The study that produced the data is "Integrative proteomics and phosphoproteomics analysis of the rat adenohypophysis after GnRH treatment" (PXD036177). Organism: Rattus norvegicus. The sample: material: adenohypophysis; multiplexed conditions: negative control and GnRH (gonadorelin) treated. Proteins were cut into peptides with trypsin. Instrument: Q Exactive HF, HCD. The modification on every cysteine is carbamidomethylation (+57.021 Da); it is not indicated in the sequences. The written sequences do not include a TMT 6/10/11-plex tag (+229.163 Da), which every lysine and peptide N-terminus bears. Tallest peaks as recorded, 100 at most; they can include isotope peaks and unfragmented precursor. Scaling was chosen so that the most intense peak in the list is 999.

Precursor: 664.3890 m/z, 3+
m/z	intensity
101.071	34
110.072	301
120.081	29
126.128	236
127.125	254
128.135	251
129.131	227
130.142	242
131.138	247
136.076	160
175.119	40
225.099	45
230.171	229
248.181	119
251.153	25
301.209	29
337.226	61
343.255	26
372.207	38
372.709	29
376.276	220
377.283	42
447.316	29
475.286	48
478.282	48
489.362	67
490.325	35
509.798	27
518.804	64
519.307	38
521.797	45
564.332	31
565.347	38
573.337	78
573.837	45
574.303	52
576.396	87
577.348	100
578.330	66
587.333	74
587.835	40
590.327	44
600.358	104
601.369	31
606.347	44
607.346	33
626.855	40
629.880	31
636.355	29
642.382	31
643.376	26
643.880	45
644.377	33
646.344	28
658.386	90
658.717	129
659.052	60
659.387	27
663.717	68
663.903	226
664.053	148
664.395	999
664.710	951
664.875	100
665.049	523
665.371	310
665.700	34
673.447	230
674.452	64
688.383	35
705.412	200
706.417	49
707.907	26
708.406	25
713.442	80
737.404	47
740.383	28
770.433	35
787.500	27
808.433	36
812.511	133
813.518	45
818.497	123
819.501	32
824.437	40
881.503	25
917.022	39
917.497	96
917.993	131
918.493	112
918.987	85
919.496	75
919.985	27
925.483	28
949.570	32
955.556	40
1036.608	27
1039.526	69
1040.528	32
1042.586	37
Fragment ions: [(376.276, "y1 +K"), (490.325, "y2 +N"), (577.348, "y3 +S"), (705.412, "y4 +Q"), (818.497, "y5 +I"), (955.556, "y6 +H"), (478.282, "y6++"), (1042.586, "y7 +S"), (521.797, "y7++"), (590.327, "y8++ +H"), (301.209, "b1 +A"), (600.358, "b4 +LAD"), (713.442, "b5 +L"), (812.511, "b6 +V"), (949.570, "b7 +H"), (475.286, "b7++"), (1036.608, "b8 +S"), (518.804, "b8++"), (587.333, "b9++ +H"), (643.880, "b10++ +I"), (707.907, "b11++ +Q"), (688.383, "y4-NH3"), (509.798, "b8-H2O++"), (578.330, "b9-H2O++"), (658.386, "precursor-H2O+++"), (658.717, "precursor-NH3+++"), (225.099, "internal HS"), (251.153, "internal HI"), (101.071, "imm. Q"), (110.072, "imm. H"), (230.171, "intact tag"), (126.128, "tag reporter"), (127.125, "tag reporter"), (128.135, "tag reporter"), (129.131, "tag reporter"), (130.142, "tag reporter"), (131.138, "tag reporter"), (377.283, "y1 13C"), (519.307, "b8++ 13C"), (587.835, "b9++ 13C"), (644.377, "b10++ 13C"), (659.052, "precursor-NH3+++ 13C"), (659.387, "precursor-NH3+++ 13C2"), (706.417, "y4 13C"), (708.406, "b11++ 13C"), (813.518, "b6 13C"), (819.501, "y5 13C")]
Top candidate: ALADLVHSHIQSNK
Certainty: almost certain
Lower-ranked matches: none found
PTMs: only the fixed ones
Chemical formula: C82[13C]8H149N23[15N]2O25
Monoisotopic mass: 1990.1366 Da
Error: +4.3 ppm
Share of listed intensity explained: 43%
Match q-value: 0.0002
Source protein: Ferrochelatase (Fech, A0A8I6GEM4)
Position in protein: 410-423
Observed mass: 1990.145 Da